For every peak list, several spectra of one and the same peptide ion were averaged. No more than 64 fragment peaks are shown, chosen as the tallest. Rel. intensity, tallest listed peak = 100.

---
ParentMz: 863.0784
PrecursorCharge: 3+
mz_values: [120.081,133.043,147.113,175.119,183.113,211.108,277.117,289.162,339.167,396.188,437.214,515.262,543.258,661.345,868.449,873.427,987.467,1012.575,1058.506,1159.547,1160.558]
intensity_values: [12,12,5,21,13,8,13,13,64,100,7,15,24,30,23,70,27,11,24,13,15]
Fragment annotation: {"120.08": "F immonium", "133.04": "C(cam) immonium", "175.12": "y1", "183.11": "a2", "211.11": "b2", "277.12": "internal FE", "289.16": "y2", "339.17": "b3", "396.19": "b4", "437.21": "y7++", "515.26": "a5", "543.26": "b5", "661.35": "y5", "873.43": "y7", "987.47": "y8", "1058.51": "y9", "1159.55": "y10", "1160.56": "y10 M+1"}
Suggested sequence: Q[Gln->pyro-Glu]VQGFEINGNTGSLTANPDC[Carbamidomethyl]VINR
ID confidence: fairly confident, 90%
Mods: cyclisation to pyroglutamate on Q1 and carbamidomethylation on C20 | Calculated monoisotopic mass: 2586.2133 Da | Protein match: Penicillin-binding protein activator LpoA (lpoA, P45464) | Location: 639-662

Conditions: Sample organism: Escherichia coli. Peptides were fragmented with HCD.